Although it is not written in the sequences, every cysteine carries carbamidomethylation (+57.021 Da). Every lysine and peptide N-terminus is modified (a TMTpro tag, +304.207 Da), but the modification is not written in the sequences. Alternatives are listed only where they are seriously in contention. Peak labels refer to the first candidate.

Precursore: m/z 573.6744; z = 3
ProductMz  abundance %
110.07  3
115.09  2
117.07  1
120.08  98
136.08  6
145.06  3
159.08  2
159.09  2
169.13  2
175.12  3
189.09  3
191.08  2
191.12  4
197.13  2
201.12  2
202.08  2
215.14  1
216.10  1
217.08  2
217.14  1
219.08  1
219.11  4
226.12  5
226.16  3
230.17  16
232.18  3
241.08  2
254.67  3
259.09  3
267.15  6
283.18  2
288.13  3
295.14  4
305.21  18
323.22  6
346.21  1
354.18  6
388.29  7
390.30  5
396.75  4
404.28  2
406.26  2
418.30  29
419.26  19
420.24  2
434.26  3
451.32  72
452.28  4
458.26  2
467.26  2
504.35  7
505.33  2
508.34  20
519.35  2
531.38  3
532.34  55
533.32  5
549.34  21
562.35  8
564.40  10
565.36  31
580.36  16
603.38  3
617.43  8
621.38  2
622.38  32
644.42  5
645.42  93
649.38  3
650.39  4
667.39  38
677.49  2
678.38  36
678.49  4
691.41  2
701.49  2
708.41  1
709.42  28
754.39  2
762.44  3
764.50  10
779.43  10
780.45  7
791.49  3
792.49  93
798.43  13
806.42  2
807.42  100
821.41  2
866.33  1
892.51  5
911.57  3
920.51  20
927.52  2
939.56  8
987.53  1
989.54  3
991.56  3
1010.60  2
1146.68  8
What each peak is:
| m/z | ion |
|---|---|
| 120.08 | Imm-F |
| 645.42 | b3 |
| 792.49 | b4 |
| 451.32 | y1 |
| 532.34 | b2 |
| 622.38 | y4 |
| 565.36 | y3 |
| 709.42 | y5 |
| 508.34 | y2 |
| 419.26 | b1 |
| 305.21 | whole tag |
| 764.50 | a4 |
| 939.56 | b5 |
| 617.43 | a3 |
| 504.35 | a2 |
| 780.45 | y6 |
| 267.15 | int FF-CO |
| 295.14 | int FF |
| 191.12 | int FA-CO |
| 219.11 | int FA |
| 254.67 | y2++ |
| 145.06 | int SG |
| 762.44 | y6-H2O |
| 226.16 | y1++ |
| 434.26 | y10+++ |
| 911.57 | a5 |
| 691.41 | y5-H2O |
| 283.18 | y3++ |
| 159.08 | int AS |
| 927.52 | y7 |
| 202.08 | int SGG |
| 1010.60 | b6 |
| 117.07 | int SG-CO |
| 346.21 | y5-H2O++ |
| 216.10 | int ASG |
Matches:
1. NLLFFASGGGK (0.99)
Calculated monoisotopic mass: 1718.0012 Da
Share of listed intensity explained: 58%
Bonds covered: 10 of 10
Source protein: BOS complex subunit NCLN (Ncln, Q8VCM8)
Residues: 269-279
Protein's organism: Mus musculus

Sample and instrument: Organism of origin: Mus musculus. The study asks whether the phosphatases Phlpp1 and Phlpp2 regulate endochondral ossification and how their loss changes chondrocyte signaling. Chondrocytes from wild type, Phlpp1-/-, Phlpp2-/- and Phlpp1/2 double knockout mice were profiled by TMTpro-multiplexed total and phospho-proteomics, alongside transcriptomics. Conditions of this sample: material: chondrocytes; extract: total protein (unenriched); fraction: 04. Proteins were digested with trypsin. Spectra were acquired on Orbitrap Fusion Lumos.